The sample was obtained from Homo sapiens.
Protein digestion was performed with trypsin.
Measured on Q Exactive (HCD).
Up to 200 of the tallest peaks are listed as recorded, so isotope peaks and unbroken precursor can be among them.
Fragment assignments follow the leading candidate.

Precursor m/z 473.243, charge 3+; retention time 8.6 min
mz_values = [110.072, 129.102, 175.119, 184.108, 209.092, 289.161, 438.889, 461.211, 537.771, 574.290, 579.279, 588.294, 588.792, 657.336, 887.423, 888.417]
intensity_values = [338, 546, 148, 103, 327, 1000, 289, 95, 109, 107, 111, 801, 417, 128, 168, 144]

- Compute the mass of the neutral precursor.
  The neutral mass is 1416.707 Da, from (m/z − 1.00728) × 3.

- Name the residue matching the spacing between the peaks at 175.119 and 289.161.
  Gap 114.042: asparagine (N), residue mass 114.043.

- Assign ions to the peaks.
  y1 +R at 175.12 | y2 +N at 289.16 | y4 +GD at 461.21 | y5 +L at 574.29 | y9 2+ at 537.77 | y10 2+ +T at 588.29 | y10-H2O 2+ at 579.28 | y10 2+ M+1 at 588.79

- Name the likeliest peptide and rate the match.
  NKTENTRLGDNR - 0.99

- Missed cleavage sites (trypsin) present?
  The enzyme failed to cut after K2 and R7, giving a count of 2.

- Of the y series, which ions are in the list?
  y1, y2, y4, y5, y9 and y10.

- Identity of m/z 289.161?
  m/z: 289.161 | Ion: y2 | Description: the last 2 residues (NR), charge 1+